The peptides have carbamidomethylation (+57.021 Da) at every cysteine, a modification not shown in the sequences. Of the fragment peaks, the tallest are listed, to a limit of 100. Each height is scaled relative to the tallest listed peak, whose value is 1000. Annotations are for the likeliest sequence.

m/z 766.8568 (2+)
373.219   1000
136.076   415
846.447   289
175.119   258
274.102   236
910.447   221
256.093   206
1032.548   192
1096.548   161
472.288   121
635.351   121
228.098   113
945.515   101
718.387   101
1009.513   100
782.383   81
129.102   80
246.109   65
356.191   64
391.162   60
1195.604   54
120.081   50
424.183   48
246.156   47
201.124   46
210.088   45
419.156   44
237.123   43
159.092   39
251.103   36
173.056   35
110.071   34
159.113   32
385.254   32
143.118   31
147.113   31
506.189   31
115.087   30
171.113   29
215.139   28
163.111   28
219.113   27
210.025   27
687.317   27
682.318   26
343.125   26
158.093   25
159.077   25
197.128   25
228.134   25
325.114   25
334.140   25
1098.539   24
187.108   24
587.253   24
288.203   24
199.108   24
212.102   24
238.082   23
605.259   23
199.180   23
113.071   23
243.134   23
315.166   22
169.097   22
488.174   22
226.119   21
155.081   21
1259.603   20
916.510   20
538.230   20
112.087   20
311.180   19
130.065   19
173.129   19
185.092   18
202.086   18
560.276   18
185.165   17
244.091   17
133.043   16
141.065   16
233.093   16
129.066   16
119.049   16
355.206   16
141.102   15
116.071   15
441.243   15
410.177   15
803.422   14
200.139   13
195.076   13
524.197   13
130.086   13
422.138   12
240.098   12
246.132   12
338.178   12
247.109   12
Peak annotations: {"y3": 373.22, "imm(Y)": 136.08, "y7-CH4SO": 846.45, "y1": 175.12, "b3": 274.10, "y7": 910.45, "b3-H2O": 256.09, "y9-CH4SO": 1032.55, "y9": 1096.55, "y4": 472.29, "y5": 635.35, "y8-CH4SO": 945.52, "y6-CH4SO": 718.39, "y8": 1009.51, "y6": 782.38, "a3": 246.11, "y3-NH3": 356.19, "y10-CH4SO": 1195.60, "b4-H2O": 419.16, "int(YS)": 251.10, "b2": 173.06, "int(SV-CO)": 159.11, "b5-H2O": 506.19, "int(PT-CO)": 171.11, "y1-NH3": 158.09, "int(GT)": 159.08, "int(VP)": 197.13, "int(VQ)": 228.13, "int(SV)": 187.11, "int(PT)": 199.11, "b6-H2O": 605.26, "int(SVQ)": 315.17, "int(SV-H2O)": 169.10, "y10": 1259.60, "int(VQM(+15.99)Y)": 538.23, "imm(R-NH3)": 112.09, "int(GT-H2O)": 141.07, "int(YS-H2O)": 233.09, "y3-H2O": 355.21, "int(M(+15.99)YV)": 410.18, "int(VQ-CO)": 200.14, "b5": 524.20}
Candidates: {"DGTYSVQM(+15.99)YVPTR": "99%"}
Molecular formula: C66H101N17O23S | Explained intensity: 73% | Bond coverage: 10 of 12 | Neutral mass: 1531.699 Da | Order not shown by the fragments: D1-G2, P11-T12

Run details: Taxonomy: Synechococcus elongatus PCC 7942 = FACHB-805. Conditions of this sample: strain: PCC 7942; material: cells; genotype: sucrose export strain (CscB-SPS); extract: streptavidin-enriched biotinylated proteins; comparison: RpaA-APEX2 bait versus parent strain without fusion. Enzymatic digestion was performed using trypsin. Note that the instrument was Q Exactive. Note that fragments of known charge are reported as if singly charged.